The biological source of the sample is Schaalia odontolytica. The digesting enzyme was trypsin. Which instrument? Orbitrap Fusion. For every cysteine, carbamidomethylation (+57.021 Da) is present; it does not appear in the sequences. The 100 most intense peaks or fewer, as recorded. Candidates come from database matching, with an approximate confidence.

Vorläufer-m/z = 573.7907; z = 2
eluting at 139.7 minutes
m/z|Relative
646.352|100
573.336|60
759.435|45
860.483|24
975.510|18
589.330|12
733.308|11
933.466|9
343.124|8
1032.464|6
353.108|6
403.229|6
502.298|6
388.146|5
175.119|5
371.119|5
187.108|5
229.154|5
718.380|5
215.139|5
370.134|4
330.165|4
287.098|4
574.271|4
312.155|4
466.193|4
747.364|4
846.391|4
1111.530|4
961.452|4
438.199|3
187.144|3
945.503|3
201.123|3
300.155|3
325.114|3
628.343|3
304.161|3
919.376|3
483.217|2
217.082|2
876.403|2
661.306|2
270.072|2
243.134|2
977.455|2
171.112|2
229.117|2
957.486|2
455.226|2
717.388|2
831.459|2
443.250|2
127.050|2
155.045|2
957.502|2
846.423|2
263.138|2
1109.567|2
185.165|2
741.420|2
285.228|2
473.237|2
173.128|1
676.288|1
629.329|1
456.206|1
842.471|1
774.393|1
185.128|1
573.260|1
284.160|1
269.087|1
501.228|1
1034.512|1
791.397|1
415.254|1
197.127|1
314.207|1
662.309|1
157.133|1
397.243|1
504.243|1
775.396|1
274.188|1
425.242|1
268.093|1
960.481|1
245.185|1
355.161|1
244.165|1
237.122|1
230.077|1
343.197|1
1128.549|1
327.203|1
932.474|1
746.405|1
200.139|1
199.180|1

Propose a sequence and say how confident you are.
GNDTLGSVVER
Certainty: very strong, 99%

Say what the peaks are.
y1 +R at 175.119, y2 +E at 304.161, y3 +V at 403.229, y4 +V at 502.298, y5 +S at 589.330, y6 +G at 646.352, y7 +L at 759.435, y8 +T at 860.483, y9 +D at 975.510, b3 +GND at 287.098, b4 +T at 388.146, b5 +L at 501.228, y6-H2O at 628.343, y6-NH3 at 629.329, y7-H2O at 741.420, y8-H2O at 842.471, y9-H2O at 957.502, b2-NH3 at 155.045, b3-H2O at 269.087, b3-NH3 at 270.072, b4-H2O at 370.134, b4-NH3 at 371.119, b5-H2O at 483.217, a5 at 473.237, internal-LG at 171.112, internal-SV at 187.108, internal-TL-CO at 187.144, internal-TL-H2O at 197.127, internal-VE-CO at 201.123, internal-TL at 215.139, internal-DT at 217.082, internal-VE at 229.117, internal-ND at 230.077, internal-DTL-H2O at 312.155, internal-DTL at 330.165, internal-GSVV at 343.197